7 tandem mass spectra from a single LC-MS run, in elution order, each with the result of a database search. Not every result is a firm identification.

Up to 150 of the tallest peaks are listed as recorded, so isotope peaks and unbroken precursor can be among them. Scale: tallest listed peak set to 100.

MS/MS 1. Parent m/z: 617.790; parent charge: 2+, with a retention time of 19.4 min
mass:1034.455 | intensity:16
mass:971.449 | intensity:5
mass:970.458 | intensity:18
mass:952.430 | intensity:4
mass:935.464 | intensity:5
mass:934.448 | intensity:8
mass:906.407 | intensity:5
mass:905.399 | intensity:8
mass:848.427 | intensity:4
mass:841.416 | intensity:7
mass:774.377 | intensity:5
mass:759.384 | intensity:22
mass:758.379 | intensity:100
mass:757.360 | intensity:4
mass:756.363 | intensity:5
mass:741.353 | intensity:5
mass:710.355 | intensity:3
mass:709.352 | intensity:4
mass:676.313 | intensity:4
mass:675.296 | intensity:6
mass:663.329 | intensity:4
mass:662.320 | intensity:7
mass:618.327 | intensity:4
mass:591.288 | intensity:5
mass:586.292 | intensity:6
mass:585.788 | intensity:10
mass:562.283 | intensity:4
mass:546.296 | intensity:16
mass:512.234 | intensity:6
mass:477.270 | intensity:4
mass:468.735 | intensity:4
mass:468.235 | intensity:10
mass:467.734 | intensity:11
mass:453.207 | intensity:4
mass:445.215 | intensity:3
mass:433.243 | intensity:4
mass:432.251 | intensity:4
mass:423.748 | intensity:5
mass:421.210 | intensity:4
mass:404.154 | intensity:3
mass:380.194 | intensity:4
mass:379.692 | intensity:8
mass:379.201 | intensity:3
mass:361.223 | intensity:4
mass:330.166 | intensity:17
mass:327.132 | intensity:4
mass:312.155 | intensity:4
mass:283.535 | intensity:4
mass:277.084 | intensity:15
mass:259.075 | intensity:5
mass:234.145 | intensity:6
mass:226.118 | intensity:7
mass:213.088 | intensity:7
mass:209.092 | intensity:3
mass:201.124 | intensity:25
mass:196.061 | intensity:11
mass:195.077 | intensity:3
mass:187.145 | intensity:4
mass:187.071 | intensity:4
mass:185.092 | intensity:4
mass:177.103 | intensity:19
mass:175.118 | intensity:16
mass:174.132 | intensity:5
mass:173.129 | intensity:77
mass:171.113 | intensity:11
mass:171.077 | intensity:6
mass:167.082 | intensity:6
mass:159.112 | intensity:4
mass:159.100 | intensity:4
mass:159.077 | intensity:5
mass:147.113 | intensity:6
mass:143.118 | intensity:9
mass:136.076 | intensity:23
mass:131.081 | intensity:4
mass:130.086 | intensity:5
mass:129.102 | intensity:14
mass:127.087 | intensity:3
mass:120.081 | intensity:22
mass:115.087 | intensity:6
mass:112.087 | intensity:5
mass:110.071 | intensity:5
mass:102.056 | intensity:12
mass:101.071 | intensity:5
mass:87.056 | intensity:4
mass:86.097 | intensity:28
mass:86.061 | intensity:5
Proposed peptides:
1. TVEM[Oxidation]PDNASVR (99%)
Modified residues: oxidation on M4
Monoisotopic mass: 1233.5660 Da
Cleavages seen: 7 of 10
Neutral mass: 1233.565 Da
Marked peaks: 87.056 (imm(N)), 102.056 (imm(E)), 112.087 (imm(R-NH3)), 131.081 (int(AS-CO)), 159.077 (int(AS)), 173.129 (a(2)), 174.132 (a(2) iso1), 175.118 (y(1)), 185.092 (int(PD-CO)), 201.124 (b(2)), 213.088 (int(PD)), 259.075 (int(EM[Oxidation]-H2O)), 277.084 (int(EM[Oxidation])), 312.155 (b(3)-H2O), 327.132 (int(PDN)), 330.166 (b(3)), 361.223 (y(3)), 379.692 (y(7)^2), 380.194 (y(7)^2 iso1), 421.210 (y(8)-CH4SO^2), 432.251 (y(4)), 453.207 (y(8)^2), 546.296 (y(5)), 585.788 (precursor-CH4SO^2), 586.292 (precursor-CH4SO^2 iso1), 741.353 (y(7)-NH3), 758.379 (y(7)), 759.384 (y(7) iso1), 841.416 (y(8)-CH4SO), 905.399 (y(8)), 906.407 (y(8) iso1), 970.458 (y(9)-CH4SO), 1034.455 (y(9))

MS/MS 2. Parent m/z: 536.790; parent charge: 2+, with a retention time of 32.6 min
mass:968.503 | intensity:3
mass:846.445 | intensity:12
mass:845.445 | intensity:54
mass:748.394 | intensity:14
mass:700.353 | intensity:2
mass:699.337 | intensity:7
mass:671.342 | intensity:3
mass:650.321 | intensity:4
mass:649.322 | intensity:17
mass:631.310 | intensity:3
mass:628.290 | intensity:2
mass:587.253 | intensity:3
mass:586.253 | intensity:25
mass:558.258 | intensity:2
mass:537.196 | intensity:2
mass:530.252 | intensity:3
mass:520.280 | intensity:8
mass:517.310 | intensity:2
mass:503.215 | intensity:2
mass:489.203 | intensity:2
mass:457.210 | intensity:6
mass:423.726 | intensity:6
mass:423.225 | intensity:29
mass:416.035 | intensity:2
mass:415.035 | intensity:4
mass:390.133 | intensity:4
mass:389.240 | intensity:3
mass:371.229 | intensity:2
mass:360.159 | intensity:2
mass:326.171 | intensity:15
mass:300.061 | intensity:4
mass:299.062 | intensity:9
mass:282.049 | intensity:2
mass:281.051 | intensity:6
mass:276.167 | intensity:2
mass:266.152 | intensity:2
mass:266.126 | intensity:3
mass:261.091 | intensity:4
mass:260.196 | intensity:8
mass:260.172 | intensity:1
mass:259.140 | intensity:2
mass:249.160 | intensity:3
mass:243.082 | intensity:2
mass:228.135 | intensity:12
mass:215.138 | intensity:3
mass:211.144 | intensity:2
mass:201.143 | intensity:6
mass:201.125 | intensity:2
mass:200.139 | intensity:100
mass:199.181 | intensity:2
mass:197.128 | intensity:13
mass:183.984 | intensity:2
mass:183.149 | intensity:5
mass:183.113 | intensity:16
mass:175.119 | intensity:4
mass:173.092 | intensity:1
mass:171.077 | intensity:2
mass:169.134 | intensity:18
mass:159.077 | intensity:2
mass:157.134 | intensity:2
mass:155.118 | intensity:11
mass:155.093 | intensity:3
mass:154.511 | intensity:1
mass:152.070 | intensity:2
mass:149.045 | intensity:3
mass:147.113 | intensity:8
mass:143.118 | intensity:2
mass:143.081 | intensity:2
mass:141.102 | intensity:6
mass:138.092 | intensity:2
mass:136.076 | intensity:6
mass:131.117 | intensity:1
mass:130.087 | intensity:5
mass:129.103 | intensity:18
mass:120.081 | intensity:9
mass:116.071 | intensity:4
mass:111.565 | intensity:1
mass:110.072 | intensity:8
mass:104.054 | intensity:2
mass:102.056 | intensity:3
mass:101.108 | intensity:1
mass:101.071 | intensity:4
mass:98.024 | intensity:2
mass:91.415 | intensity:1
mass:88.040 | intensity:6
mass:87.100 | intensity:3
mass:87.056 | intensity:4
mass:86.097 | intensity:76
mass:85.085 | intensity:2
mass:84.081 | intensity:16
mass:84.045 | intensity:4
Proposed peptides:
1. NLPVEMEIK (99%)
Modified residues: none
Monoisotopic mass: 1071.5634 Da
Cleavages seen: 7 of 8
Neutral mass: 1071.565 Da
Marked peaks: 84.045 (imm(E-H2O)), 84.081 (imm(K-NH3)), 85.085 (imm(K-NH3) iso1), 86.097 (imm(L/I)), 87.056 (a(1)), 87.100 (imm(L/I) iso1), 101.108 (imm(K)), 102.056 (imm(E)), 104.054 (imm(M)), 129.103 (y(1)-H2O), 130.087 (y(1)-NH3), 147.113 (y(1)), 169.134 (int(PV-CO)), 183.149 (int(LP-CO)), 197.128 (int(PV)), 200.139 (a(2)), 201.143 (a(2) iso1), 211.144 (int(LP)), 228.135 (b(2)), 243.082 (int(EM-H2O)), 260.196 (y(2)), 261.091 (int(EM)), 326.171 (int(PVE)), 360.159 (int(VEM)), 371.229 (y(3)-H2O), 389.240 (y(3)), 390.133 (int(EME)), 423.225 (y(7)^2), 423.726 (y(7)^2 iso1), 457.210 (int(PVEM)), 489.203 (int(VEME)), 503.215 (int(EMEI)), 520.280 (y(4)), 586.253 (int(PVEME)), 587.253 (int(PVEME) iso1), 631.310 (y(5)-H2O), 649.322 (y(5)), 650.321 (y(5) iso1), 699.337 (int(PVEMEI)), 748.394 (y(6)), 845.445 (y(7)), 846.445 (y(7) iso1)

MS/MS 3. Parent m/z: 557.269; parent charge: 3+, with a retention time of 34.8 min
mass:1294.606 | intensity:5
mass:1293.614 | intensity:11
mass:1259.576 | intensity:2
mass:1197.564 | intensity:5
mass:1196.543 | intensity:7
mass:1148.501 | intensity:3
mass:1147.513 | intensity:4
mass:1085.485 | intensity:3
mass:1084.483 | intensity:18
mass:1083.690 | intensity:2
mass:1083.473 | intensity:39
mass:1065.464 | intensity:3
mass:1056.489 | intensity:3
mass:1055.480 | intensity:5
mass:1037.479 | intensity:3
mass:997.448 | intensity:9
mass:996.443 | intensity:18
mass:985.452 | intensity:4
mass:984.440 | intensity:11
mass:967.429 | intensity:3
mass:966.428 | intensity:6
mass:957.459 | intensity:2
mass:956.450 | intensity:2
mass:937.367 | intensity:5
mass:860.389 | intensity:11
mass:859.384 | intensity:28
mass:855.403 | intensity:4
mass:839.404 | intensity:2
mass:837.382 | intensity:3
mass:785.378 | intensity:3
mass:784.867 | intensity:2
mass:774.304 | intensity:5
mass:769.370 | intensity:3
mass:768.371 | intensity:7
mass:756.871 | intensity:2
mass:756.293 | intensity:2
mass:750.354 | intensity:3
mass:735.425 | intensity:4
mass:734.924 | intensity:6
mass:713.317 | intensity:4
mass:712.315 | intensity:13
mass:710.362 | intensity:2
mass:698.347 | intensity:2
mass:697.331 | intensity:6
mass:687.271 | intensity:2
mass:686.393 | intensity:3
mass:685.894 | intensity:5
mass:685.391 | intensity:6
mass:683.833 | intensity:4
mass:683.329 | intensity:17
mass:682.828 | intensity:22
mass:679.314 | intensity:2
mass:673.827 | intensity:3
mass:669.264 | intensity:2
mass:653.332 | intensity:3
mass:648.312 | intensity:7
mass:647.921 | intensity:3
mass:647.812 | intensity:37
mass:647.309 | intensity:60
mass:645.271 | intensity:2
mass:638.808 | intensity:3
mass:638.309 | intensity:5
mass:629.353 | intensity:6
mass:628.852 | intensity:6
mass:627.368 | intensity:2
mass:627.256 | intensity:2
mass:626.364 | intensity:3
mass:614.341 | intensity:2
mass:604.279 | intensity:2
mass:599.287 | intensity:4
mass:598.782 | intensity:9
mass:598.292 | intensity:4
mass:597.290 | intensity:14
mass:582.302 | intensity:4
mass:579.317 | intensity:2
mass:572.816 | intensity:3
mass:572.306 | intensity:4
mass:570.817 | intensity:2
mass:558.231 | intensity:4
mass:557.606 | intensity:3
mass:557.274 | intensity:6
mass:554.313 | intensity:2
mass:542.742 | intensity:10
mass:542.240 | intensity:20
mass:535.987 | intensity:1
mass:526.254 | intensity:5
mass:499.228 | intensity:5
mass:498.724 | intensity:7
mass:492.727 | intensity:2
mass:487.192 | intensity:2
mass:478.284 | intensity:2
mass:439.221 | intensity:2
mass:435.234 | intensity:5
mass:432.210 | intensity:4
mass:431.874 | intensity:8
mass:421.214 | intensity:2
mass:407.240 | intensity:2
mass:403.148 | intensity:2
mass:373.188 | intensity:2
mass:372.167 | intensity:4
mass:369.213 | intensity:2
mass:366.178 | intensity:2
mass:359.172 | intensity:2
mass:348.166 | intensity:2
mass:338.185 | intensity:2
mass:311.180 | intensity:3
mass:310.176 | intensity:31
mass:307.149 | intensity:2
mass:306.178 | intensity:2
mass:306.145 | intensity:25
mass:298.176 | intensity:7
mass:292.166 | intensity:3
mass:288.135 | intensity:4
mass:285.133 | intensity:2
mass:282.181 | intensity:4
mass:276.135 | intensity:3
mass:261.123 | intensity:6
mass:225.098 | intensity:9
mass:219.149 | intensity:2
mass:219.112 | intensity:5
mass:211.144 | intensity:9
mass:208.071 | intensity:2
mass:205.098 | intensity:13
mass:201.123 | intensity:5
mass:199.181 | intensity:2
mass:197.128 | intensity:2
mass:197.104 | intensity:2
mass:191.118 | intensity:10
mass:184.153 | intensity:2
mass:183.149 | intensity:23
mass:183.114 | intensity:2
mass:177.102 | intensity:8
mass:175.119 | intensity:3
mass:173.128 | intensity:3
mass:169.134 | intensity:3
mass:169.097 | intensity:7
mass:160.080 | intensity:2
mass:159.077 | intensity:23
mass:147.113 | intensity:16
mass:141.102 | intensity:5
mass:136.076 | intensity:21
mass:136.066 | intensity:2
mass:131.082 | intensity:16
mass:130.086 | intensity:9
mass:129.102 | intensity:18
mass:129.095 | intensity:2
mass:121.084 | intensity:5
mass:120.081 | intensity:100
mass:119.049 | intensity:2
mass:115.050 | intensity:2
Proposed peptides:
1. TGFAPISHFDASEYK (99%)
Modified residues: none
Monoisotopic mass: 1668.7784 Da
Cleavages seen: 14 of 14
Neutral mass: 1668.785 Da
Marked peaks: 120.081 (imm(F)), 121.084 (imm(F) iso1), 129.102 (y(1)-H2O), 130.086 (y(1)-NH3), 131.082 (a(2)), 136.076 (imm(Y)), 141.102 (int(AP-CO)), 147.113 (y(1)), 159.077 (b(2)), 160.080 (b(2) iso1), 169.097 (int(AP)), 173.128 (int(IS-CO)), 177.102 (int(GF-CO)), 183.114 (int(IS-H2O)), 183.149 (int(PI-CO)), 184.153 (int(PI-CO) iso1), 191.118 (int(FA-CO)), 197.104 (int(SH-CO)), 201.123 (int(IS)), 205.098 (int(GF)), 211.144 (int(PI)), 219.112 (int(FA)), 225.098 (int(SH)), 276.135 (int(GFA)), 282.181 (int(API)), 285.133 (int(HF)), 288.135 (b(3)-H2O), 292.166 (y(2)-H2O), 298.176 (int(PIS)), 306.145 (b(3)), 307.149 (b(3) iso1), 310.176 (y(2)), 311.180 (y(2) iso1), 338.185 (int(ISH)), 359.172 (b(4)-H2O), 369.213 (int(APIS)), 372.167 (int(SHF)), 373.188 (int(GFAP)), 403.148 (int(DASE)), 435.234 (int(PISH)), 439.221 (y(3)), 487.192 (int(SHFD)), 498.724 (y(8)^2), 499.228 (y(8)^2 iso1), 526.254 (y(4)), 542.240 (y(9)^2), 542.742 (y(9)^2 iso1), 582.302 (int(PISHF)), 597.290 (y(5)), 598.292 (y(5) iso1), 598.782 (y(10)^2), 599.287 (y(10)^2 iso1), 638.309 (y(11)-H2O^2), 638.808 (y(11)-H2O^2 iso1), 647.309 (y(11)^2), 647.812 (y(11)^2 iso1), 648.312 (y(11)^2 iso2), 673.827 (y(12)-H2O^2), 682.828 (y(12)^2), 683.329 (y(12)^2 iso1), 683.833 (y(12)^2 iso2), 697.331 (int(PISHFD)), 712.315 (y(6)), 713.317 (y(6) iso1), 784.867 (y(14)^2), 859.384 (y(7)), 860.389 (y(7) iso1), 996.443 (y(8)), 997.448 (y(8) iso1), 1065.464 (y(9)-H2O), 1083.473 (y(9)), 1084.483 (y(9) iso1), 1085.485 (y(9) iso2), 1293.614 (y(11))

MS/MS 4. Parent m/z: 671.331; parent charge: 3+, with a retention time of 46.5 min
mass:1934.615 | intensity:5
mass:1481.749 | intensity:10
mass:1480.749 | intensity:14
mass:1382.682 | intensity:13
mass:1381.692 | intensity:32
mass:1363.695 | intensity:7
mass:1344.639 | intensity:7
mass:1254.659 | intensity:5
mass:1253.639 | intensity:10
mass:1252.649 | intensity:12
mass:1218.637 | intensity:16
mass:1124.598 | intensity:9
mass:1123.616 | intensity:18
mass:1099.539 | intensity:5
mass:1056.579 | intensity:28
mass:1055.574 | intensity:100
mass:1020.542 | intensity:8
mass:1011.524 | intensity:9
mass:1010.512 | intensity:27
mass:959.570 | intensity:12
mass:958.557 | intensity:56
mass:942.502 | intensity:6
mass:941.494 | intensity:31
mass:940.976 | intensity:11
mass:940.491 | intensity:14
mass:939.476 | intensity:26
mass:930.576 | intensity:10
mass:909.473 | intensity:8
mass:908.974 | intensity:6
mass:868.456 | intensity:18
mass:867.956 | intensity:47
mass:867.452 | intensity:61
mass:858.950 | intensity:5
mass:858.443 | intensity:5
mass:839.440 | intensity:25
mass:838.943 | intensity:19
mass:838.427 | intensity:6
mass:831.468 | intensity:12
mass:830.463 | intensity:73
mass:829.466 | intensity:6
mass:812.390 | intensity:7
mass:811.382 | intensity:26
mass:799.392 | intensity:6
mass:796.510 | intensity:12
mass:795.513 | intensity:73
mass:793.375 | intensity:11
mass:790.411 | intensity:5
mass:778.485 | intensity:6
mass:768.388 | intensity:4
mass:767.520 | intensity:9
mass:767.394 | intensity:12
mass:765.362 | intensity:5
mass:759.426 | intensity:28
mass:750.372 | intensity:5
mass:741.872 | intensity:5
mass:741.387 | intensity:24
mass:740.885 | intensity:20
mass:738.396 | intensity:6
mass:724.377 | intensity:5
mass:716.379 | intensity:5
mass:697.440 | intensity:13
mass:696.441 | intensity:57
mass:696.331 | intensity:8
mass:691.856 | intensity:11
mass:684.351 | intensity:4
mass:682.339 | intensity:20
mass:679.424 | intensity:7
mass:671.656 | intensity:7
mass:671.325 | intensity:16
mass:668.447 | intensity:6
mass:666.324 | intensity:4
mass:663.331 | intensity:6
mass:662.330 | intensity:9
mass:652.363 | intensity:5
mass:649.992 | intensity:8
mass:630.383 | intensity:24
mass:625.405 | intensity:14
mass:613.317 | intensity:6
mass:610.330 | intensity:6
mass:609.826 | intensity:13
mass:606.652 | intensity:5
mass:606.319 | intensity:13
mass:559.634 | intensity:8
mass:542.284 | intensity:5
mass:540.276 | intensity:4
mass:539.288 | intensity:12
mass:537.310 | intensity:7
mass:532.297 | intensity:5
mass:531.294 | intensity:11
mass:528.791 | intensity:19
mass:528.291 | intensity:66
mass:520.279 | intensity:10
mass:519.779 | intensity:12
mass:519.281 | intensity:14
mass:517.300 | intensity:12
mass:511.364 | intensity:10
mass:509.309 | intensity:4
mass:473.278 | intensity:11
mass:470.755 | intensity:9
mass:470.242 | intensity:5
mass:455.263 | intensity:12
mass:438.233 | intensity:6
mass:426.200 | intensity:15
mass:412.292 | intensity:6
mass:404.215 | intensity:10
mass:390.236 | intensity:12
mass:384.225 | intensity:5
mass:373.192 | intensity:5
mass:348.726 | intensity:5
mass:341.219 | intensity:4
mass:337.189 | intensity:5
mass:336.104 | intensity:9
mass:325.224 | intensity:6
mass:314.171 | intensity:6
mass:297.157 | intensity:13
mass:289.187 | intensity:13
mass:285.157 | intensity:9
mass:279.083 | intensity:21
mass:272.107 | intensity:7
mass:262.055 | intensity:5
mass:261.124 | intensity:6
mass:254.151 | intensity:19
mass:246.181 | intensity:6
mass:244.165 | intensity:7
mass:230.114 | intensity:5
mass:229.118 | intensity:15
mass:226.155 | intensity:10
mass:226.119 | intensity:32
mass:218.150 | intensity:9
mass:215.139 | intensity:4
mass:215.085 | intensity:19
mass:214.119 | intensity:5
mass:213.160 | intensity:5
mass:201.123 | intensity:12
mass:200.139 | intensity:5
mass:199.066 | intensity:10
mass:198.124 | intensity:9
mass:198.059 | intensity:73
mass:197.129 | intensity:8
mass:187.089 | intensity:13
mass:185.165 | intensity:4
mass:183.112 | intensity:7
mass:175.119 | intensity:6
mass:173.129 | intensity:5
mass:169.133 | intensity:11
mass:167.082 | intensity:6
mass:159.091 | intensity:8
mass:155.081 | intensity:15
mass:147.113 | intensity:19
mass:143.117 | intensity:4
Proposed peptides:
1. MM[Oxidation]GPVVEELAKEYEGSVK (80%)
2. M[Oxidation]MGPVVEELAKEYEGSVK (15%)
Same sequence; the site is what is uncertain.
Neutral mass: 2010.971 Da
Marked peaks for the leading candidate: 147.113 (y(1)), 215.085 (b(2)-CH4SO), 246.181 (y(2)), 254.151 (int(GPV)), 272.107 (b(3)-CH4SO), 279.083 (b(2)), 314.171 (int(ELA)), 336.104 (b(3)), 390.236 (y(4)), 470.242 (y(8)^2), 519.281 (y(5)), 559.634 (y(15)^3), 649.992 (precursor-CH4SO^3), 671.325 (precursor^3), 671.656 (precursor^3 iso1), 682.339 (y(6)), 740.885 (y(13)^2), 741.387 (y(13)^2 iso1), 790.411 (y(14)^2), 793.375 (y(7)-H2O), 811.382 (y(7)), 812.390 (y(7) iso1), 838.943 (y(15)^2), 839.440 (y(15)^2 iso1), 858.443 (y(16)-H2O^2), 858.950 (y(16)-H2O^2 iso1), 867.452 (y(16)^2), 867.956 (y(16)^2 iso1), 868.456 (y(16)^2 iso2), 908.974 (y(17)-CH4SO^2), 909.473 (y(17)-CH4SO^2 iso1), 939.476 (y(8)), 940.976 (y(17)^2), 1010.512 (y(9)), 1011.524 (y(9) iso1), 1123.616 (y(10)), 1252.649 (y(11)), 1363.695 (y(12)-H2O), 1381.692 (y(12)), 1480.749 (y(13)), 1481.749 (y(13) iso1)

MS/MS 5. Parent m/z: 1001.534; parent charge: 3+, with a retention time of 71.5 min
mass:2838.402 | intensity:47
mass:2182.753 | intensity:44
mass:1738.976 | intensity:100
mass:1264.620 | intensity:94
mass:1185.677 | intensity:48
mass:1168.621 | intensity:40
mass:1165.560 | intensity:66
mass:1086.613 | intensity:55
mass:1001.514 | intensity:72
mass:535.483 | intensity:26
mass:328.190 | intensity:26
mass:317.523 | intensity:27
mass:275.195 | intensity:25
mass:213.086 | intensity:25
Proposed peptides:
1. AKEYM[Oxidation]DQGLLVPDELVVDLVVDRIEK (60%)
Neutral mass: 3001.580 Da
Marked peaks: 213.086 (int(PD)), 1086.613 (y(9)), 1165.560 (b(10)), 1185.677 (y(10)), 1264.620 (b(11)), 1738.976 (y(15)), 2838.402 (b(25)-H2O)

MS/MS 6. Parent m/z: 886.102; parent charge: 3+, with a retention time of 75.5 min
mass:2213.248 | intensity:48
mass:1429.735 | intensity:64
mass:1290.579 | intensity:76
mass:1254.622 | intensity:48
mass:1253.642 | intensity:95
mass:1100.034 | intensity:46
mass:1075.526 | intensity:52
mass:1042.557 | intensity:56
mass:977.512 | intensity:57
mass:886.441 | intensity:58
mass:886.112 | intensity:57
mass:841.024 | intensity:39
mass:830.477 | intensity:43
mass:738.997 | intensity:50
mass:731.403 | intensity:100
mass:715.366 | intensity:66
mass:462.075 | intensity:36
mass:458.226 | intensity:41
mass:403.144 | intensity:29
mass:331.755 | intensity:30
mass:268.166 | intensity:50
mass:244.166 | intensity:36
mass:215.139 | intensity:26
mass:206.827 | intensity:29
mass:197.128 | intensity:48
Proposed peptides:
1. EAKEEGFDEIAALFEM[Oxidation]VADIEKR (90%)
Modified residues: oxidation on M16
Monoisotopic mass: 2655.2738 Da
Cleavages seen: 6 of 22
Neutral mass: 2655.284 Da
Marked peaks: 458.226 (b(4)), 731.403 (y(6)), 830.477 (y(7)), 977.512 (y(8)), 1042.557 (y(9)-CH4SO), 1100.034 (y(19)^2), 1253.642 (y(10)), 1290.579 (b(12))

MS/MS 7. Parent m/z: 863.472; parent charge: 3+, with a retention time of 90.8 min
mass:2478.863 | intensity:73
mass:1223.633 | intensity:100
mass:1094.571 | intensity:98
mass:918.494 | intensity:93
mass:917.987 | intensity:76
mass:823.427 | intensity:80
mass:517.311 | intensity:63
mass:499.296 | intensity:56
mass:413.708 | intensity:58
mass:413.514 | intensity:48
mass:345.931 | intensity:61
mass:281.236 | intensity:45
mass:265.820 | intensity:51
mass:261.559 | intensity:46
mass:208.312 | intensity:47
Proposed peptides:
1. IGIASQALGLAEGALEATVEYVKER (60%)
Neutral mass: 2587.394 Da
Marked peaks: 823.427 (y(6)), 917.987 (y(17)^2), 918.494 (y(17)^2 iso1), 1094.571 (y(9)), 1223.633 (y(10))

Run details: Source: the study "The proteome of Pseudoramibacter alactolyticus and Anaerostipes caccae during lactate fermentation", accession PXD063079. Organisms in this study: Anaerostipes caccae and Pseudoramibacter alactolyticus. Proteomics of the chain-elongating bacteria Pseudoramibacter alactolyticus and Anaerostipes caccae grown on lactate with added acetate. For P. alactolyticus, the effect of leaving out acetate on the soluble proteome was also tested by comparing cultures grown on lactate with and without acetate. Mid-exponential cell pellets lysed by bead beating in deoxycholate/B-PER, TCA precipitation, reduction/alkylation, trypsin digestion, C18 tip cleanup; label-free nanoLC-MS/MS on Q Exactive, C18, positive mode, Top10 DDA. Conditions of this sample: material: cells; time: mid-exponential phase. Cleavage enzyme: trypsin. Instrument = Q Exactive; fragmentation = HCD.